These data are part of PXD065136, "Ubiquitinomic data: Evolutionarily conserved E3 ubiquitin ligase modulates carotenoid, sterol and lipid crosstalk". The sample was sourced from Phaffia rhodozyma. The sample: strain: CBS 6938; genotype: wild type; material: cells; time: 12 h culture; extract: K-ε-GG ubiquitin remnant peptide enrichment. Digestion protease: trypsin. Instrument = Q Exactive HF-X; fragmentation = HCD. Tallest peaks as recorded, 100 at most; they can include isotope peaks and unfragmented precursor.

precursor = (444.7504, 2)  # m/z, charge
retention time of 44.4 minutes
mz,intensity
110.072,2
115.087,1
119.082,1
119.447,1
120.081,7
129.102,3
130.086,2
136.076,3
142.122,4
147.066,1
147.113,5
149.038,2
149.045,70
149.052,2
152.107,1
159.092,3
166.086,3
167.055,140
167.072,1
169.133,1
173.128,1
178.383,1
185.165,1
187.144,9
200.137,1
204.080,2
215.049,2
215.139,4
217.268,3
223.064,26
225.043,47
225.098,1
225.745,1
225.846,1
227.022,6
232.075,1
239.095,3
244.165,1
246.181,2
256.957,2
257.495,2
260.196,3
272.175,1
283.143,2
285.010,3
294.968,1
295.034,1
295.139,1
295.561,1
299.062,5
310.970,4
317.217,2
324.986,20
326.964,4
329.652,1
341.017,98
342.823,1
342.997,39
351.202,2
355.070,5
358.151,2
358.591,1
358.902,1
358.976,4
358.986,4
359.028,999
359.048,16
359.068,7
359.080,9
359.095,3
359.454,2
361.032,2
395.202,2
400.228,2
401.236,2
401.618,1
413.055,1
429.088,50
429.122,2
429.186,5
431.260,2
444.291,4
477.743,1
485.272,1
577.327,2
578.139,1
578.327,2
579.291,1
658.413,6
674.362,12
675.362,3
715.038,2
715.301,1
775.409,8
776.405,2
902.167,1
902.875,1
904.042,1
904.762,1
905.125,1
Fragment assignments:
m/z 147.11: y1+ +K
m/z 246.18: y2+ +V
m/z 317.22: y3+ +A
m/z 431.26: y4+ +N
m/z 674.36: y6+ +GW
m/z 775.41: y7+ +T
m/z 215.14: b2+ +LT
m/z 129.10: y1-H2O+
m/z 130.09: y1-NH3+
m/z 187.14: a2+
m/z 244.17: a3+
m/z 159.09: imm W
m/z 675.36: y6+ isotope
Top candidate: LTGWNAVK, probability 60%; alternatively none of these, probability 40%